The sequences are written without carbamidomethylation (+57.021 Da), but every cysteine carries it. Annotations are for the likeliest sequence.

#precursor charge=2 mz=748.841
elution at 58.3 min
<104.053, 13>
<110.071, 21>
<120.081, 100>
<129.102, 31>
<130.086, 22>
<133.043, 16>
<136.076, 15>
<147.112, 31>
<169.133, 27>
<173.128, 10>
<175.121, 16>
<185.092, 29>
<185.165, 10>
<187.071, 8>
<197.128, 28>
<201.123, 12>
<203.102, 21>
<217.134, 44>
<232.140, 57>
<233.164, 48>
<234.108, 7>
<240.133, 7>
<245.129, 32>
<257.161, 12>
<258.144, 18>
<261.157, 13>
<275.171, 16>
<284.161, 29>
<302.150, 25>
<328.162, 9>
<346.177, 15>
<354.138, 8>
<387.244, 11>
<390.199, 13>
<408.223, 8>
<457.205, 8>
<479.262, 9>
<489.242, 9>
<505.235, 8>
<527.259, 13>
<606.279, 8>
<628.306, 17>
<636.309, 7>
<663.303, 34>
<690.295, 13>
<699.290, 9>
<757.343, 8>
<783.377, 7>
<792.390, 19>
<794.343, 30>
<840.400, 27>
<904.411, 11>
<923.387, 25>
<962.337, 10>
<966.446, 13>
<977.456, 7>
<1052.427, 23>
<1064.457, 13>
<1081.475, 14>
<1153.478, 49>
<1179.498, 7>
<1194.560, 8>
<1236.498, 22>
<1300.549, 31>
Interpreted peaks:
  175.12 y1 +R
  232.14 y2 +G
  505.24 y5 +TGD
  606.28 y6 +T
  663.30 y7 +G
  794.34 y8 +M
  923.39 y9 +E
  1052.43 y10 +E
  1153.48 y11 +T
  1300.55 y12 +F
  197.13 b2 +VP
  690.30 y13-H2O 2+
  169.13 a2
  346.18 internal PFT
  104.05 imm(M)
  120.08 imm(F)
Hits:
  VPFTEEMGTTGDGR [99%]
Calculated monoisotopic mass: 1495.6613 Da
Intensity explained: 38%
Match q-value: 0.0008
Precursor neutral mass: 1495.667 Da
Residues the ladder does not order: V1-P2, T10-D12

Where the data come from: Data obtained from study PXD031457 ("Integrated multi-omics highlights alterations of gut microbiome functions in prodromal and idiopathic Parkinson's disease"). Conditions of this sample: organism: human gut metagenome; material: feces. The peptides come from proteins digested with trypsin. The instrument used was Q Exactive HF.